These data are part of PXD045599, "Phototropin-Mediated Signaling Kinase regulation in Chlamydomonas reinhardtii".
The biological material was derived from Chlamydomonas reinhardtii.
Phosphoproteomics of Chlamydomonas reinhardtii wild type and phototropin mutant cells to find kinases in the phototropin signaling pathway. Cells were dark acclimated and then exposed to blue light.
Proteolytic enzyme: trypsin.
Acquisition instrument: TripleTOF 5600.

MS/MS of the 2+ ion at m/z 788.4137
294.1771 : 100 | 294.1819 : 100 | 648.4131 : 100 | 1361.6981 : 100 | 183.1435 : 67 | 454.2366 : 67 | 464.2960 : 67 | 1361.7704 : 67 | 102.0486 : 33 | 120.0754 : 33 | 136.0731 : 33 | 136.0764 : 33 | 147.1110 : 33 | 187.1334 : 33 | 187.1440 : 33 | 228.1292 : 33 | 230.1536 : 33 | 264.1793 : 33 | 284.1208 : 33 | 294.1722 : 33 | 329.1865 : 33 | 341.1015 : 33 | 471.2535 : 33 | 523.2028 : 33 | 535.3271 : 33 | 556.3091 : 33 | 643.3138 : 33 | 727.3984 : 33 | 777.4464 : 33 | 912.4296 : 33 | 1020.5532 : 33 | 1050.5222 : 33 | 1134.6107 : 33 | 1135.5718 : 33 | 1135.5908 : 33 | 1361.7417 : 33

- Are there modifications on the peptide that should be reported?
  No, nothing to report.

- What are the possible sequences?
  TLGGLNNEELAAVFK
Match confidence: 0.90

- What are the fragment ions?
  {"y1": 147.1110, "y2": 294.1819, "y4": 464.2960, "y5": 535.3271, "y6": 648.4131, "y7": 777.4464, "y9": 1020.5532, "y13": 1361.6981, "b4": 329.1865, "b6": 556.3091, "a2": 187.1440}

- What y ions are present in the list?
  y1, y2, y4, y5, y6, y7, y9 and y13.

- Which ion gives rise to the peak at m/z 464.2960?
  The peak at m/z 464.2960 is y4: the last 4 residues (AVFK), charge 1+.